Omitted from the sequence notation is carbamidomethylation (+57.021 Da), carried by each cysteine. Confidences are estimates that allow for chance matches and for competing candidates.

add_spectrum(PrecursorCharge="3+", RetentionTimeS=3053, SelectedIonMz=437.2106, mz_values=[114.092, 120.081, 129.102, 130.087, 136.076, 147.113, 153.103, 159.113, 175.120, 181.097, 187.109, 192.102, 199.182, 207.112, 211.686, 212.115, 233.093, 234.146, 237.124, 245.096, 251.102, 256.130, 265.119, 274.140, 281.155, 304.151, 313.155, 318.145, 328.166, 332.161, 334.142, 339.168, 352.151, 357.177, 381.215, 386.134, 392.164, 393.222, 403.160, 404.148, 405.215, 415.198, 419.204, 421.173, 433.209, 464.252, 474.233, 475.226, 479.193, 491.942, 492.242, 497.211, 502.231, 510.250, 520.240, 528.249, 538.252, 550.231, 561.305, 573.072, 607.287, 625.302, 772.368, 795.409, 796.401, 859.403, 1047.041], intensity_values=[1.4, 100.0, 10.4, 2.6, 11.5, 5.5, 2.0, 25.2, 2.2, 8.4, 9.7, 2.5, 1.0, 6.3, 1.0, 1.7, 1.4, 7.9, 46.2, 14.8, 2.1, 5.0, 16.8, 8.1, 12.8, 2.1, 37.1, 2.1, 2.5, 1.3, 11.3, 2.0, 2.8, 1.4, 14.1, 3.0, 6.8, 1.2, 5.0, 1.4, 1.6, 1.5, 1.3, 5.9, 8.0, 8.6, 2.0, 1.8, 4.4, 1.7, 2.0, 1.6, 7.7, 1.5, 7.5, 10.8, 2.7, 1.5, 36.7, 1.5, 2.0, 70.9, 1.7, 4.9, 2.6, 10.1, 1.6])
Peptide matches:
1. TYSVSFPM(+15.99)FSK	99%
Molecular formula: C61H88N12O18S
Theoretical neutral mass: 1308.6060 Da
Mass error: +3.0 ppm
Explained intensity: 86%
Bonds covered: 9 of 10
From protein: Glutathione peroxidase 7 (GPX7, Q96SL4)
Protein positions: 107-117
Species: Homo sapiens
Assigned peaks: 120.081 imm. F | 129.102 y1-H2O | 130.087 y1-NH3 | 136.076 imm. Y | 147.113 y1 | 159.113 internal SV-CO | 187.109 internal SV | 233.093 internal YS-H2O | 234.146 y2 | 237.124 a2 | 245.096 internal PM(+15.99) | 251.102 internal YS | 256.130 internal SVS-H2O | 265.119 b2 | 274.140 internal SVS | 281.155 y5-CH4SO^2+ | 304.151 y5-H2O^2+ | 313.155 y5^2+ | 332.161 internal SFP | 334.142 b3-H2O | 352.151 b3 | 381.215 y3 | 392.164 internal FPM(+15.99) | 433.209 b4-H2O | 464.252 y4-CH4SO | 520.240 b5-H2O | 528.249 y4 | 538.252 b5 | 561.305 y5-CH4SO | 607.287 y5-H2O | 625.302 y5 | 772.368 y6 | 795.409 y7-CH4SO | 859.403 y7

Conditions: Origin (species): Homo sapiens. The protein sample was treated with trypsin for digestion. Tandem mass spectra were obtained by HCD.